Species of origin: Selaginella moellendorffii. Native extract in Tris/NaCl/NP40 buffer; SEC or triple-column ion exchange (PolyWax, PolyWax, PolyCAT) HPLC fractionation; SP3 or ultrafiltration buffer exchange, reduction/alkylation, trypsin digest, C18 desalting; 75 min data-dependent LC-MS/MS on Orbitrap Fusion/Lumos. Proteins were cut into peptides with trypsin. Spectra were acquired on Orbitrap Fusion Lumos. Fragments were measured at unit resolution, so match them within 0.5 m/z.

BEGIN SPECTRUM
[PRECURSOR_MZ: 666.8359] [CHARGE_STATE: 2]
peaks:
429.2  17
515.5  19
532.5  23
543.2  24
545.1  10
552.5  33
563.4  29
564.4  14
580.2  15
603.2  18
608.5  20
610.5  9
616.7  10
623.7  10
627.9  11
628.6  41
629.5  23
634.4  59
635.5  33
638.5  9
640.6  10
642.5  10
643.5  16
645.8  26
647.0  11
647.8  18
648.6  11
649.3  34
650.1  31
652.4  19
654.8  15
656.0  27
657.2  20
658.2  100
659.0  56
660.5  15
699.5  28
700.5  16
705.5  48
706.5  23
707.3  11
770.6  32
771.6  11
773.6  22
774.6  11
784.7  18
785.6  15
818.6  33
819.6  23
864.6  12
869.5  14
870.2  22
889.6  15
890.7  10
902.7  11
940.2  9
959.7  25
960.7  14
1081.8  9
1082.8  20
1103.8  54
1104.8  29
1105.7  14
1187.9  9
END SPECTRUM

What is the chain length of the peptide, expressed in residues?
Residue count: 14.

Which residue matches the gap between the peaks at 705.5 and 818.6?
The residue mass of leucine or isoleucine (L/I) is 113.1, which matches the gap of 113.1.

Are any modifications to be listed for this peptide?
Negative.

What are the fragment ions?
- 563.4: y5
- 634.4: y6
- 705.5: y7
- 818.6: y8
- 889.6: y9
- 1105.7: y11
- 638.5: y13²⁺
- 515.5: b6
- 628.6: b7
- 699.5: b8
- 770.6: b9
- 610.5: b7-H2O
- 658.2: parent-H2O²⁺
- 564.4: y5 isotope
- 700.5: b8 isotope
- 706.5: y7 isotope
- 771.6: b9 isotope
- 890.7: y9 isotope

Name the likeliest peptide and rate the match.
{"GAVSEAIAADTAEK": 0.99}

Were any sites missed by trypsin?
None present.

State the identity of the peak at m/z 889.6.
Peak m/z 889.6 -> y9: the last 9 residues (AIAADTAEK), charge 1+.

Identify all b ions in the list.
b6, b7, b8 and b9.